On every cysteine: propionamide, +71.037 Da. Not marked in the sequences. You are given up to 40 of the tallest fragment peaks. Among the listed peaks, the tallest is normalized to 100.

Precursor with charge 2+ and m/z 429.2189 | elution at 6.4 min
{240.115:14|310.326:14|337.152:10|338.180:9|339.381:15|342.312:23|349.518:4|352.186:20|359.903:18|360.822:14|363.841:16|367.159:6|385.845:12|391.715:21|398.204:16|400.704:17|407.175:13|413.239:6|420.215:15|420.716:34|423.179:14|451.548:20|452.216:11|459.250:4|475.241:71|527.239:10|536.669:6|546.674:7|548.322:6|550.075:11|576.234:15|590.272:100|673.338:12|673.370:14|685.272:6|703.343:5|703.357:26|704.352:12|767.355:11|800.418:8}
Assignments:
y2 338.180
y5++ 352.186
y6++ 400.704
parent-H2O++ 420.215
y3 475.241
y4 590.272
y5 703.357
y6 800.418
Assignment: GPIDHYR
Assignment confidence: high, 98%
PTMs: none
Formula: C38H56N12O11
Explained intensity: 40%
Cleavages seen: 5 of 6
Organism: Homo sapiens
Cleavage: one end was not made by the enzyme
Order taken from the database: Y6-R7

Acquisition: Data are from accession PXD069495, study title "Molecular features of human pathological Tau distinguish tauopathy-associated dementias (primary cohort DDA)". The sample was taken from Homo sapiens. The sample: material: cerebral cortex; clinical group: chronic traumatic encephalopathy; extract: sarkosyl-insoluble fraction. Proteins were cut into peptides with trypsin. The measurements were made on timsTOF Pro.